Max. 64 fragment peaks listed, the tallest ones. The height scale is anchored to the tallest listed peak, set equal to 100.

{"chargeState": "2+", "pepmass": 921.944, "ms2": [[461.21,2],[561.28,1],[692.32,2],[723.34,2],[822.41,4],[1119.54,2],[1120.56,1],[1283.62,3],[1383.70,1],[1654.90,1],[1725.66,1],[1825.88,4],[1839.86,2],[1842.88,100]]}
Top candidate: SPFEVYVDK[hydroxyisobutyryl]SQGDASK (0.40)
Precursor neutral mass: 1841.873 Da
Fragment matches: 692.32 -> y7 | 1120.56 -> y10 | 1283.62 -> y11 | 461.21 -> b4 | 723.34 -> b6 | 822.41 -> b7 | 1842.88 -> p

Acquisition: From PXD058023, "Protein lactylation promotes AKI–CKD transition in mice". Source species: Mus musculus. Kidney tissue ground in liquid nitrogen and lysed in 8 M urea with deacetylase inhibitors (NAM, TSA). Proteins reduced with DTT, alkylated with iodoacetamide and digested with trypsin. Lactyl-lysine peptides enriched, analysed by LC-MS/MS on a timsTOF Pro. Conditions of this sample: material: kidney. Digestion protease: trypsin. Data acquired on timsTOF Pro. Multiply charged fragments may be listed at their singly charged m/z, since the data were charge-deconvoluted.